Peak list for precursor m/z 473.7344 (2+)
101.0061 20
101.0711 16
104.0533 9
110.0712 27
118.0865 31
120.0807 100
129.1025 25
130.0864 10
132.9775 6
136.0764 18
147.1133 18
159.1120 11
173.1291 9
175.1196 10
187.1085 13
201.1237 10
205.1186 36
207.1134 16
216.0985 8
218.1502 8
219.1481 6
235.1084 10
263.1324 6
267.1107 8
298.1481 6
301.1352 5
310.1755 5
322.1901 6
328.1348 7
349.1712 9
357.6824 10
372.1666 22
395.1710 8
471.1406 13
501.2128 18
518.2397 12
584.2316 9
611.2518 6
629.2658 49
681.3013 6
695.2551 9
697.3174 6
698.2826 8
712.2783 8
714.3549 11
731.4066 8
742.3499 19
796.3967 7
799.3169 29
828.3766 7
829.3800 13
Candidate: AYHEQLSV
Estimated confidence: 99%
Mods: none | Molecular formula: C42H63N11O14 | Theoretical neutral mass: 945.4556 Da | Error: -1.4 ppm | Cleavages seen: 6 of 7 | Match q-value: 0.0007 | Precursor neutral mass: 945.454 Da
Ions assigned: Q immonium (101.07); H immonium (110.07); y1+ (118.09); Y immonium (136.08); y2-H2O+ (187.11); y2+ (205.12); a2+ (207.11); b2+ (235.11); b3+ (372.17); internal-HEQ (395.17); b4+ (501.21); b5-H2O+ (611.25); b5+ (629.27); a6+ (714.35); b6+ (742.35); b7+ (829.38)

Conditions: The sample originates from Mus musculus. Peptides were produced with trypsin as the protease. Fragmentation was carried out by HCD, with Orbitrap Exploris 480 as the instrument.